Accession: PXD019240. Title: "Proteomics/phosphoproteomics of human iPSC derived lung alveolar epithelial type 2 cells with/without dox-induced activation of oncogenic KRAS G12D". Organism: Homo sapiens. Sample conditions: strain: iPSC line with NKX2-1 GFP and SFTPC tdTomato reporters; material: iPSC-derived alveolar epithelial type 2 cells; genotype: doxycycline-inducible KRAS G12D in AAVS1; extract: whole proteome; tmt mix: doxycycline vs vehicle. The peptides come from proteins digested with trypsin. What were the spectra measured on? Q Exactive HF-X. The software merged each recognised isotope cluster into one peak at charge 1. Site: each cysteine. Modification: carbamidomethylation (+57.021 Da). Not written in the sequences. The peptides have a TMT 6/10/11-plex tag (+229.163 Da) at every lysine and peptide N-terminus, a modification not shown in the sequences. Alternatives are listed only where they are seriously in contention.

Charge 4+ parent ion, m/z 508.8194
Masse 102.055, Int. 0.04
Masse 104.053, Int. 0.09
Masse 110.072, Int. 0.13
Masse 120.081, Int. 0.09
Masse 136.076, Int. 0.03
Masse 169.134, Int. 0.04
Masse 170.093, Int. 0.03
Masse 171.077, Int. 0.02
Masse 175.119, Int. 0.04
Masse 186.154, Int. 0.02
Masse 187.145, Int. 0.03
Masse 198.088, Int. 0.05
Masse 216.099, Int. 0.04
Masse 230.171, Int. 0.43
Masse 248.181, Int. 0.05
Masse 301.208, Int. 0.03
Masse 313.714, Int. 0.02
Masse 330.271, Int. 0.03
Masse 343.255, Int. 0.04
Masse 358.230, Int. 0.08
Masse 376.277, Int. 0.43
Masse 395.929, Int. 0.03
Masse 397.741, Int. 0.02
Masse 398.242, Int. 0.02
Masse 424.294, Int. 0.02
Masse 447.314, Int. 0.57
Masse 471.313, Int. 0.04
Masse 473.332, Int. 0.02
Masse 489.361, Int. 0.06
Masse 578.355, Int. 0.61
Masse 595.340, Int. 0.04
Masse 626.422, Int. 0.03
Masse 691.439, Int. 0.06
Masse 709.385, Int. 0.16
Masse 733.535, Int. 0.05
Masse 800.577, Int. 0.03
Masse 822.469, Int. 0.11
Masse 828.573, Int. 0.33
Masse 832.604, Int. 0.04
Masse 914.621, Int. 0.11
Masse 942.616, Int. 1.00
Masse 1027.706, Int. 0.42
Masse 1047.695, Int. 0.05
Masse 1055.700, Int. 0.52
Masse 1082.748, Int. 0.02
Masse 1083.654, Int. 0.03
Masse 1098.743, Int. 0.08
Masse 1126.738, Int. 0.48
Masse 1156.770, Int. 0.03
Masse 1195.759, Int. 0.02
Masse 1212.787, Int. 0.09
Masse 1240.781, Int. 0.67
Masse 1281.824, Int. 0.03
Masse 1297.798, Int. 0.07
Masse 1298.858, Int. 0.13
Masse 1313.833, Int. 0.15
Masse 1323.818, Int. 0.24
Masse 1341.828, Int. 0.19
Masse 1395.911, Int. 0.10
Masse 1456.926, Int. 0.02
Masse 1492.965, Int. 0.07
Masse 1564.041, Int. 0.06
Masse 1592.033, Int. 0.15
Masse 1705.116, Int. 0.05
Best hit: AGLKNIANTLMAK [almost certain]
Modifications: only the fixed ones; Theoretical neutral mass: 2031.2483 Da; Error: +0.1 ppm; Intensity explained: 77%
Peak annotations: 376.277 = y1+ | 447.314 = y2+ | 578.355 = y3+ | 691.439 = y4+ | 301.208 = b1+ | 358.230 = b2+ | 471.313 = b3+ | 828.573 = b4+ | 942.616 = b5+ | 1055.700 = b6+ | 1126.738 = b7+ | 1240.781 = b8+ | 1341.828 = b9+ | 1323.818 = b9-H2O+ | 800.577 = a4+ | 914.621 = a5+ | 1027.706 = a6+ | 1098.743 = a7+ | 1212.787 = a8+ | 1313.833 = a9+ | 198.088 = internal NT-H2O | 216.099 = internal NT | 104.053 = M immonium | 230.171 = tag ion